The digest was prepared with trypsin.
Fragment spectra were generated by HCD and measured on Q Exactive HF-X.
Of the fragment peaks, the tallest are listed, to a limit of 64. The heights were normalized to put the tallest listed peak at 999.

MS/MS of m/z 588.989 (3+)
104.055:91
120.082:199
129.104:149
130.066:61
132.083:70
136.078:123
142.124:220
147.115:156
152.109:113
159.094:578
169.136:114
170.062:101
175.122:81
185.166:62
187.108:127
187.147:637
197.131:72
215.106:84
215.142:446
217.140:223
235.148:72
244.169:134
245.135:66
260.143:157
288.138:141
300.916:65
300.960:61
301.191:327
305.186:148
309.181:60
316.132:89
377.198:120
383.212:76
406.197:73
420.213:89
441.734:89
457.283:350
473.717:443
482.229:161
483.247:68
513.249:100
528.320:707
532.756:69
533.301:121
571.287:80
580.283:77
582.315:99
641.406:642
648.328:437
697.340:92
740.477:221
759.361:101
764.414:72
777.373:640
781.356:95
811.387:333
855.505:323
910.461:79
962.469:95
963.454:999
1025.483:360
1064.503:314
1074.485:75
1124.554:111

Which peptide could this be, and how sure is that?
1) MITHVDNVDVLAGVGPK [secure]

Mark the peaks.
[(147.115, "y1"), (244.169, "y2"), (301.191, "y3"), (457.283, "y5"), (528.320, "y6"), (641.406, "y7"), (740.477, "y8"), (855.505, "y9"), (245.135, "b2"), (483.247, "b4"), (582.315, "b5"), (697.340, "b6"), (811.387, "b7"), (406.197, "b7^2"), (910.461, "b8"), (1025.483, "b9"), (513.249, "b9^2"), (1124.554, "b10"), (129.104, "y1-H2O"), (217.140, "a2"), (104.055, "Imm-M")]

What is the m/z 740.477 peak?
Identity of m/z 740.477: y8 - the last 8 residues (VLAGVGPK), charge 1+.